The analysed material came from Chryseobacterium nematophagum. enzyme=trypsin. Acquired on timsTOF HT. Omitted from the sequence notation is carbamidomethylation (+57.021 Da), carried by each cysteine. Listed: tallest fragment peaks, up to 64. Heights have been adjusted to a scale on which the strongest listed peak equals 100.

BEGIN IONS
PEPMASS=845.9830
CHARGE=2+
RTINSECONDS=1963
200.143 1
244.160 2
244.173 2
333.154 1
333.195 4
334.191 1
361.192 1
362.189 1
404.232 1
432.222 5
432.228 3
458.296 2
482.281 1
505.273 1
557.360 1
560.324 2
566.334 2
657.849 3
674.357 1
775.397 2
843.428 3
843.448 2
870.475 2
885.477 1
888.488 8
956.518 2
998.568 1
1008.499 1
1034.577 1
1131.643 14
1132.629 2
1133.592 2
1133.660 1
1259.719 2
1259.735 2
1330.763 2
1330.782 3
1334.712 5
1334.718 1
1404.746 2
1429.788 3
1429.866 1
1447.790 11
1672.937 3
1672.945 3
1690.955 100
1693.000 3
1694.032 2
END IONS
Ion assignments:
  458.296 y4
  557.360 y5 +V
  482.281 y8^2 +DYK
  1034.577 y9 +A
  1131.643 y10 +P
  566.334 y10^2
  1259.735 y11 +K
  1330.782 y12 +A
  1429.866 y13 +V
  361.192 b4
  432.222 b5 +A
  560.324 b6 +K
  843.428 b9 +PAD
  1334.712 b13
  1447.790 b14 +I
  1429.788 b14-H2O
  333.195 a4
  404.232 a5
  1690.955 precursor
  674.357 int PADYKV
Ranked matches:
#1 GGFVAKPADYKVTIPK (confidence 99%)
Chemical formula: C80H127N19O21
Error: +3.6 ppm
Bond coverage: 11 of 15
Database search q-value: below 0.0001
Protein match: YceI family protein (D1632_17145, A0A3M7L994)
Position in protein: 145-160
Organism: Chryseobacterium nematophagum
Observed mass: 1689.951 Da
Residues whose order the peaks leave open: G1-F3, Y10-K11, P15-K16